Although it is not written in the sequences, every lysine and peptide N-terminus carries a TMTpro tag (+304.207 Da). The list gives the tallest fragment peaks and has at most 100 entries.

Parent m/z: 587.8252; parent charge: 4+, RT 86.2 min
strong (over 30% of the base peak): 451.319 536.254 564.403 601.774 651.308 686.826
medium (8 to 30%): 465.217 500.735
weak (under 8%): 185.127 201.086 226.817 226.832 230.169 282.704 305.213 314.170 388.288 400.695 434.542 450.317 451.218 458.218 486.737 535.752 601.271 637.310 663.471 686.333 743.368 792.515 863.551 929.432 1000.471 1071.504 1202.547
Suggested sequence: DHENEAAMVALAEVLK
ID confidence: almost certain, 99%
Formula: C90[13C]14H172N22[15N]4O32S
Error: +0.6 ppm
Matched intensity: 91%
Bond coverage: 12 of 15
From protein: Histidinol-phosphate aminotransferase (hisC, P60998)
Protein positions: 352-367
Ion assignments:
int(AL): 185.127
int(EA): 201.086
y2 2+: 282.704
intact tag: 305.213
int(LAE): 314.170
b4 2+: 400.695
y1: 451.319
b5 2+: 465.217
b6 2+: 500.735
b7 2+: 536.254
y2: 564.403
b8 2+: 601.774
b9 2+: 651.308
y3: 663.471
b10 2+: 686.826
b11 2+: 743.368
y4: 792.515
y5: 863.551
b5: 929.432
b6: 1000.471
b7: 1071.504
b8: 1202.547

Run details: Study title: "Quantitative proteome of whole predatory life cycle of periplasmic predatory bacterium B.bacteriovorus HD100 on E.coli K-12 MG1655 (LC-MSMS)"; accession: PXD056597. Species of origin: Bdellovibrio bacteriovorus HD100. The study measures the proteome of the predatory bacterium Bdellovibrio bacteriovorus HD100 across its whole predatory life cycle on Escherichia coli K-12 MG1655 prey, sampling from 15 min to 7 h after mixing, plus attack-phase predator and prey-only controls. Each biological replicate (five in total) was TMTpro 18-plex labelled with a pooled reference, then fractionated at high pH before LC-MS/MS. Conditions of this sample: strain: HD100 and K-12 MG1655; material: cell pellet; genotype: wild type; medium: Ca/HEPES buffer. Digested with trypsin. For these measurements the instrument was Orbitrap Fusion Lumos.